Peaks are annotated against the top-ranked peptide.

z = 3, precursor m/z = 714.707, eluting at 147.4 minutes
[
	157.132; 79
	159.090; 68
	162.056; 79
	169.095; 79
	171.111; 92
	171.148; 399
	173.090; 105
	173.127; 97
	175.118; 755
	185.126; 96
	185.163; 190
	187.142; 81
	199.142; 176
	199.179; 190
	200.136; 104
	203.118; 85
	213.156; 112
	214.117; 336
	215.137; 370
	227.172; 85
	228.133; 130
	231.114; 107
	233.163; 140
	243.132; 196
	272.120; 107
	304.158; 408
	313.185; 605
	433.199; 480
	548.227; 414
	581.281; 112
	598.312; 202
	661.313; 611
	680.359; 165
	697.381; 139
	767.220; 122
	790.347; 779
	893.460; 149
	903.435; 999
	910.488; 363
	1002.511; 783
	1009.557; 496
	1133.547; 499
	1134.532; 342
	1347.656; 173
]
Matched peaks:
ion	m/z
int. LG	171.111
a2	171.148
y1	175.118
int. VL-CO	185.163
b2	199.142
int. NL-CO	200.136
int. VM-CO	203.118
int. VL	213.156
int. VN	214.117
int. LE-CO	215.137
int. NL	228.133
int. VM	231.114
int. LE	243.132
int. GDV	272.120
y2	304.158
b3	313.185
y3	433.199
y4	548.227
b6-NH3	581.281
b6	598.312
y5	661.313
b7-NH3	680.359
b7	697.381
y6	790.347
b9-NH3	893.460
y7	903.435
b9	910.488
y8	1002.511
b10	1009.557
y9	1133.547
Putative peptide: VVNLGDVVNVMVLEIDEER
Estimated confidence: 99%
Mods: none | Elemental formula: C92H156N24O32S | Cleavages seen: 14 of 18 | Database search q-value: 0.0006 | Observed mass: 2141.099 Da

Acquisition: Enzyme used for proteolysis: trypsin. Spectra were acquired on Q Exactive.